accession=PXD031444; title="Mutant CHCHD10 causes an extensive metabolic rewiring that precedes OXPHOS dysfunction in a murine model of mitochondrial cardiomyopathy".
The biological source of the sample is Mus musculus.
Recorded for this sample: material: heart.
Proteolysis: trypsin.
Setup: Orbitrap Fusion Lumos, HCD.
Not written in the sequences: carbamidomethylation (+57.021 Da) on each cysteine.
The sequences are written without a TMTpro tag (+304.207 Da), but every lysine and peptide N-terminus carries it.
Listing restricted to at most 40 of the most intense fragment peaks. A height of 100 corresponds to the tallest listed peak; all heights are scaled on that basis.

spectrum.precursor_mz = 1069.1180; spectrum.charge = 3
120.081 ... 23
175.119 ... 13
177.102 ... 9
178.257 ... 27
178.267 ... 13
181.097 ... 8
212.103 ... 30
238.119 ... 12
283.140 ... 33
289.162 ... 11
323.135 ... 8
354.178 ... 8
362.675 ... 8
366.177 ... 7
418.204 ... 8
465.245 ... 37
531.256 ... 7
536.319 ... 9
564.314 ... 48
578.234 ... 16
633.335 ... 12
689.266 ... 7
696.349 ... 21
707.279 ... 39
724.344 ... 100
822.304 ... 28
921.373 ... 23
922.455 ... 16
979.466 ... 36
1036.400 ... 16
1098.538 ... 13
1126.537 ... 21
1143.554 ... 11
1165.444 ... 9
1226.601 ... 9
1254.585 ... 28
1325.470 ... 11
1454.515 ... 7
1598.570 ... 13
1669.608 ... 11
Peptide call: CVCPTGFQPNAAGSECEDVDECENR
Assignment confidence: secure, 99%
Modified residues: only the fixed ones | Mass error: +4.5 ppm | Matched intensity: 83% | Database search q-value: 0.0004 | Protein's organism: Mus musculus | Measured neutral mass: 3204.332 Da | Residues whose order the peaks leave open: P4-G6, P9-A11, G13-S14
Annotation: 120.08 imm. F, 175.12 y1, 212.10 internal PN, 283.14 internal PNA, 289.16 y2, 354.18 internal PNAA, 418.20 y3, 465.25 b1, 531.26 internal PTGFQ, 536.32 a2, 564.31 b2, 578.23 y4, 689.27 y5-H2O, 696.35 a3, 707.28 y5, 724.34 b3, 822.30 y6, 921.37 y7, 979.47 b6, 1036.40 y8, 1098.54 a7, 1126.54 b7, 1165.44 y9, 1226.60 a8, 1254.59 b8, 1325.47 y10, 1454.52 y11, 1598.57 y13, 1669.61 y14